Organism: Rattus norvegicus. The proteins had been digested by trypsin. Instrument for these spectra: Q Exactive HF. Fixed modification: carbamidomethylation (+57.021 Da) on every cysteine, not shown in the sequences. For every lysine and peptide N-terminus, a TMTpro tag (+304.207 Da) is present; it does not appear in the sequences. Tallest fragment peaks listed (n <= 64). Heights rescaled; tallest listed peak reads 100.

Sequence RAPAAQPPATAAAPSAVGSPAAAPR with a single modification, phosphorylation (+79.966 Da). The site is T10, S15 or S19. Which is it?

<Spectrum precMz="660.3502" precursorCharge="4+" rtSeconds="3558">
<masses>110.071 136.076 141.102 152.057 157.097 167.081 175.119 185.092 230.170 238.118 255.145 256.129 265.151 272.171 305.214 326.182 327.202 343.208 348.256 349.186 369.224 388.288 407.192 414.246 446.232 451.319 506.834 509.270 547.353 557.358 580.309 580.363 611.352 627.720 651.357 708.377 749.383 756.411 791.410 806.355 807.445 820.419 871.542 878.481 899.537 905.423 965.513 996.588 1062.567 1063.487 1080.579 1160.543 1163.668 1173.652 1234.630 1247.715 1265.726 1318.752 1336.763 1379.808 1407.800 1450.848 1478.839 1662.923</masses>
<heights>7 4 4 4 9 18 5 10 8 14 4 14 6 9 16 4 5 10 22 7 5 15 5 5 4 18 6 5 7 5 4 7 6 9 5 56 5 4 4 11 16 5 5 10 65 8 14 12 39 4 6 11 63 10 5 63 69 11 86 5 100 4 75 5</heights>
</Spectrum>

The site is S19: RAPAAQPPATAAAPSAVGS[+79.9663]PAAAPR. Ion(s) y8 at 806.355, y9 at 905.423 and b15 at 1662.923: match for S19, no match for S15. The ion evidence from b11 at 1336.763, b12 at 1407.800 and b13 at 1478.839 matches a modified S19 and not a modification on T10.

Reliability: 99%
Annotated peaks:
  157.097 int. VG
  167.081 int. PS-H2O
  175.119 y1
  185.092 int. PS
  238.118 int. APS-H2O
  255.145 y2-NH3
  256.129 int. APS
  272.171 y2
  305.214 intact tag
  326.182 y3-NH3
  343.208 y3
  414.246 y4
  509.270 int. PPATAA
  651.357 y7-H3PO4
  708.377 y8-H3PO4
  806.355 y8
  807.445 y9-H3PO4
  871.542 a6
  878.481 y10-H3PO4
  899.537 b6
  905.423 y9
  965.513 y11-H3PO4
  996.588 b7
  1062.567 y12-H3PO4
  1063.487 y11
  1160.543 y12
  1247.715 b10-H2O
  1265.726 b10
  1318.752 b11-H2O
  1336.763 b11
  1379.808 a12
  1407.800 b12
  1450.848 a13
  1478.839 b13
  1662.923 b15